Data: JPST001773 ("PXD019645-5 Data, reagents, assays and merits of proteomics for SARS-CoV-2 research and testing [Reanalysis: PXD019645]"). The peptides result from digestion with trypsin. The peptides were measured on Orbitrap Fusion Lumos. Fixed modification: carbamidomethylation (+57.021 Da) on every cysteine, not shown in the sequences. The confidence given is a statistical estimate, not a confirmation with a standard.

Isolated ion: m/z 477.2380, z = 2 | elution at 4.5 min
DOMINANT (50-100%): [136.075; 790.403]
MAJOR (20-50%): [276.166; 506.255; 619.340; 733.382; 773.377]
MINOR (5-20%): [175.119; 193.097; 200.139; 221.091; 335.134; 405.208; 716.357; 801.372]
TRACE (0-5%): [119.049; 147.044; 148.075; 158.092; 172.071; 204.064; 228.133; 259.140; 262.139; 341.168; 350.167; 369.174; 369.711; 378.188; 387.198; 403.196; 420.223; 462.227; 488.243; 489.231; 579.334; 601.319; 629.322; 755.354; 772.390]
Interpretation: YGNLTETR
Confidence in the match: secure
Lower-ranked matches: nothing close
Chemical formula: C40H64N12O15
Intensity explained: 89%
Bond coverage: 7 of 7
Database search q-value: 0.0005
Peak assignments: 136.075 is imm(Y), 158.092 is y1-17, 172.071 is internal GN, 175.119 is y1, 193.097 is a2, 200.139 is internal NL-28, 221.091 is b2, 228.133 is internal NL, 259.140 is y2-17, 276.166 is y2, 335.134 is b3, 387.198 is y3-18, 405.208 is y3, 488.243 is y4-18, 489.231 is y4-17, 506.255 is y4, 619.340 is y5, 716.357 is y6-17, 733.382 is y6, 772.390 is y7-18, 773.377 is y7-17, 790.403 is y7